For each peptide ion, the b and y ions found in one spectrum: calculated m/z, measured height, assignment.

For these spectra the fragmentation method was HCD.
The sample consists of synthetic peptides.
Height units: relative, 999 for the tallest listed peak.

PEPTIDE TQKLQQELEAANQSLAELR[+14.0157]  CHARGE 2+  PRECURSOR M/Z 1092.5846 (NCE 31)
189.135 -- 220 = y1
230.114 -- 689 = b2
302.219 -- 360 = y2
358.208 -- 360 = b3
431.261 -- 150 = y3
471.293 -- 719 = b4
502.298 -- 220 = y4
599.351 -- 430 = b5
615.382 -- 60 = y5
702.414 -- 180 = y6
727.410 -- 240 = b6
830.473 -- 220 = y7
856.452 -- 240 = b7
857.442 -- 50 = y15++
944.516 -- 509 = y8
969.536 -- 390 = b8
978.031 -- 909 = y17++
1015.553 -- 779 = y9
1042.061 -- 60 = y18++
1086.590 -- 999 = y10
1098.579 -- 260 = b9
1169.616 -- 190 = b10
1215.633 -- 959 = y11
1240.653 -- 90 = b11
1328.717 -- 739 = y12
1354.696 -- 70 = b12
1457.759 -- 669 = y13
1585.818 -- 549 = y14
1713.877 -- 490 = y15
1826.961 -- 220 = y16

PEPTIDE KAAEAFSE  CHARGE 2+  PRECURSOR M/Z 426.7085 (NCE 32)
148.060 -- 999 = y1
200.139 -- 30 = b2
235.092 -- 799 = y2
271.176 -- 80 = b3
400.219 -- 70 = b4
471.256 -- 430 = b5
618.325 -- 250 = b6
705.357 -- 130 = b7

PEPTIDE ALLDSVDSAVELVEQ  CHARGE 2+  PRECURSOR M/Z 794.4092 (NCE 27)
147.076 -- 999 = y1
185.128 -- 174 = b2
276.119 -- 888 = y2
298.213 -- 79 = b3
375.187 -- 254 = y3
413.239 -- 127 = b4
488.271 -- 159 = y4
500.271 -- 95 = b5
599.340 -- 127 = b6
617.314 -- 159 = y5
714.367 -- 222 = b7
716.383 -- 63 = y6
801.399 -- 111 = b8
872.436 -- 190 = b9
971.504 -- 222 = b10
1100.547 -- 476 = b11
1213.631 -- 270 = b12
1312.699 -- 111 = b13
1441.742 -- 32 = b14

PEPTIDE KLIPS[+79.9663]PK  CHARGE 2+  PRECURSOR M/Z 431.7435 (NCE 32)
147.113 -- 591 = y1
242.186 -- 224 = b2
244.166 -- 999 = y2
355.270 -- 428 = b3
411.164 -- 102 = y3
508.217 -- 489 = y4
621.301 -- 367 = y5
734.385 -- 204 = y6

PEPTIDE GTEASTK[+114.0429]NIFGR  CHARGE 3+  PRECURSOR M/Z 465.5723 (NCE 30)
159.076 -- 200 = b2
175.119 -- 110 = y1
190.108 -- 10 = y3++
232.140 -- 300 = y2
246.650 -- 10 = y4++
288.119 -- 40 = b3
359.156 -- 30 = b4
379.209 -- 999 = y3
424.741 -- 80 = y6++
446.188 -- 10 = b5
475.264 -- 120 = y7++
492.293 -- 270 = y4
518.780 -- 120 = y8++
554.299 -- 80 = y9++
606.336 -- 559 = y5
618.820 -- 30 = y10++
789.374 -- 20 = b7
848.474 -- 120 = y6
903.417 -- 40 = b8
949.521 -- 50 = y7
1036.553 -- 60 = y8